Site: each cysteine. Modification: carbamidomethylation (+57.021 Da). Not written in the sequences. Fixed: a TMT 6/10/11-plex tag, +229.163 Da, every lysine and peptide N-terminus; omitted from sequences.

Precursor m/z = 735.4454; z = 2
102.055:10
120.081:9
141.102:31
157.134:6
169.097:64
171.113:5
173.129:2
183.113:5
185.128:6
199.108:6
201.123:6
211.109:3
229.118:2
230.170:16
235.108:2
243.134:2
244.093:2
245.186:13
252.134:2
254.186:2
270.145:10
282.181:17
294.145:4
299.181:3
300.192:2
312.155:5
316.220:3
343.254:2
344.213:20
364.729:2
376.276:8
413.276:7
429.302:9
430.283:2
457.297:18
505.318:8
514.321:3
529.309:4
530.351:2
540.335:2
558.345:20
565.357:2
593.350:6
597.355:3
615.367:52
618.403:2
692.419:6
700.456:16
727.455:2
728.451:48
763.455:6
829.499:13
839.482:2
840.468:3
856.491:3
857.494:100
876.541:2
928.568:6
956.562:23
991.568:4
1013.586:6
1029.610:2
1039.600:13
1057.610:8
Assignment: NLTGLEVTPALL, probability 99%
Modified residues: only the fixed ones
Molecular formula: C64[13C]4H117N14[15N]O20
Error: +4.0 ppm
Share of listed intensity explained: 87%
Protein's organism: Mus musculus
Observed mass: 1468.876 Da
Termini: one end was not made by the enzyme
Order not fixed by the main ion series: none
Interpreted peaks:
ion	m/z
immonium E	102.06
internal-PA-CO	141.10
internal-AL-CO	157.13
internal-PA	169.10
internal-GL	171.11
internal-VT-CO	173.13
internal-VT-H2O	183.11
internal-AL	185.13
internal-TP	199.11
internal-VT	201.12
internal-EV-H2O	211.11
internal-EV	229.12
intact tag	230.17
internal-LE	243.13
y2	245.19
internal-TPA-H2O	252.13
internal-TPA	270.15
internal-PAL	282.18
y3	316.22
b1	344.21
y4	413.28
a2	429.30
b2	457.30
y5	514.32
a3	530.35
b3-H2O	540.34
b3	558.35
b4-H2O	597.36
b4	615.37
a5	700.46
b5	728.45
a6	829.50
b6-H2O	839.48
b6-NH3	840.47
b6	857.49
a7	928.57
b7	956.56
y10	1013.59
a8	1029.61
b8-H2O	1039.60
b8	1057.61

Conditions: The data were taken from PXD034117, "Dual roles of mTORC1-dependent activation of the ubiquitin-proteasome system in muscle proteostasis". The sample was taken from Mus musculus. The sample: material: skeletal muscle. The peptides result from digestion with trypsin. For these measurements the instrument was Q Exactive HF.